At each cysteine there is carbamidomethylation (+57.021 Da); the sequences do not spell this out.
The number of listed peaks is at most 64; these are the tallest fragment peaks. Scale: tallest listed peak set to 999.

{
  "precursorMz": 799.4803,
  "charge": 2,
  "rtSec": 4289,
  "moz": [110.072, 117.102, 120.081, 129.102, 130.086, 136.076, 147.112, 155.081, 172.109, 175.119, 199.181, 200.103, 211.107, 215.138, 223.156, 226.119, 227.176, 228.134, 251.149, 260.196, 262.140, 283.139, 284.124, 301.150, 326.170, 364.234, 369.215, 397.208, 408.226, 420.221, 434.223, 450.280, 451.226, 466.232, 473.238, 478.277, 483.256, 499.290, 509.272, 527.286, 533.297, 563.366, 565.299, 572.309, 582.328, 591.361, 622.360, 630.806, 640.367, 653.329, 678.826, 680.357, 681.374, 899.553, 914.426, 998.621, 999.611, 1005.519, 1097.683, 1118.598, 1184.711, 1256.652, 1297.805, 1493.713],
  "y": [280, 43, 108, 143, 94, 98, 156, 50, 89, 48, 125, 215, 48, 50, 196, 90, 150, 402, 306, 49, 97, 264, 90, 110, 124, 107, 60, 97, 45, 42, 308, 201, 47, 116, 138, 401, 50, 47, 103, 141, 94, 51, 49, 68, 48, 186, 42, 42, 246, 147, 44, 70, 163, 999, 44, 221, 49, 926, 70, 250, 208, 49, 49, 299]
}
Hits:
1) QATISVVPSAASLIIK	confident, 99%
Mods: none
Molecular formula: C72H128N18O22
Calculated monoisotopic mass: 1596.9451 Da
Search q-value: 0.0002
Organism: Apis mellifera
Residues whose order the peaks leave open: Q1-A2, P8-I14
Peak identities:
ion	m/z
y_1-H2O	129.102
y_1-NH3	130.086
y_1	147.112
a_2	172.109
b_2	200.103
y_2	260.196
b_3-H2O	283.139
b_3-NH3	284.124
b_3	301.150
b_4-NH3	397.208
y_9 2+	450.280
b_5-H2O	483.256
b_6-H2O	582.328
y_9	899.553
y_10	998.621
y_11	1097.683
y_12	1184.711
y_13	1297.805
Probably mixed in: VQIHLPIDFVTADK, 2+, precursor 798.44. Ions: b_2 228.134, y_2 262.140, y_4 434.223, b_4 478.277, b_5 591.361, y_6 680.357, y_9 1005.519

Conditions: Material from Apis mellifera was analysed. Digested with trypsin. Instrument used: Q Exactive.